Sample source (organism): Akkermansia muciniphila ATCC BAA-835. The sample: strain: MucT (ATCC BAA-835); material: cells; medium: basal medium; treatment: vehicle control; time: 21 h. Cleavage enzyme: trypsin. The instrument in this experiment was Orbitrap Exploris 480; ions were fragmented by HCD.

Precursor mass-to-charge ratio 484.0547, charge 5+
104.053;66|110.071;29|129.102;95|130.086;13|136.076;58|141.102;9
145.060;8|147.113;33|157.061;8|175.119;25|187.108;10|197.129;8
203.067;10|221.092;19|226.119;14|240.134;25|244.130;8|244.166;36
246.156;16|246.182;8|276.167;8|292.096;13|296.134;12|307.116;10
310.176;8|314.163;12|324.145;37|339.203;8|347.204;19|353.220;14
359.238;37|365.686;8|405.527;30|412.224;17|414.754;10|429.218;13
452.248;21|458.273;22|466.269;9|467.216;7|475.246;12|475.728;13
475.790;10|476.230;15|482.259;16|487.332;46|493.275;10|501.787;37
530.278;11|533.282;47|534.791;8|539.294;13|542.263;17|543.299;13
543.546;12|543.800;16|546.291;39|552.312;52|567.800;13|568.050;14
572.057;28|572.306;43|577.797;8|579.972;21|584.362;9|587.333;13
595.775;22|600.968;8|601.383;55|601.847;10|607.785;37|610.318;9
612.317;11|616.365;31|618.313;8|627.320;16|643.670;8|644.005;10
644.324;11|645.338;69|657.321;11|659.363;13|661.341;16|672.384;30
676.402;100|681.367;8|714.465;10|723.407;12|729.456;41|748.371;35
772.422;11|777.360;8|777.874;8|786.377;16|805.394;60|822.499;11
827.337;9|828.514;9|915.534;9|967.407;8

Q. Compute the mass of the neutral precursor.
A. First m/z − 1.00728, then × 5: 2415.237 Da.

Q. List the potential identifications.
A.
#1 MDKLKMQSHDVTSSNINKIAR: high, 99%

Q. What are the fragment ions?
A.
imm. M: 104.053
imm. H: 110.071
y1: 175.119
y4^2: 244.166
y2: 246.156
y3: 359.238
b6-NH3^2: 365.686
b10^3: 405.527
y7^2: 414.754
b7-H2O^2: 429.218
y8^2: 458.273
y4: 487.332
y9-NH3^2: 493.275
y9^2: 501.787
y10-H2O^2: 543.299
y10-NH3^2: 543.800
y10^2: 552.312
y5-NH3: 584.362
y16^3: 600.968
y5: 601.383
y11^2: 601.847
b10^2: 607.785
y17^3: 643.670
y17^3 isotope: 644.005
b11^2: 657.321
y12^2: 659.363
y18^3: 681.367
y6: 714.465
b14-NH3^2: 786.377
y7: 828.514
y8: 915.534
Further peaks fit a co-eluting peptide: YGSQWATR (2+), giving b2 221.092, y2 276.167, y3 347.204, y4 533.282, y5 661.341, y6 748.371, y7 805.394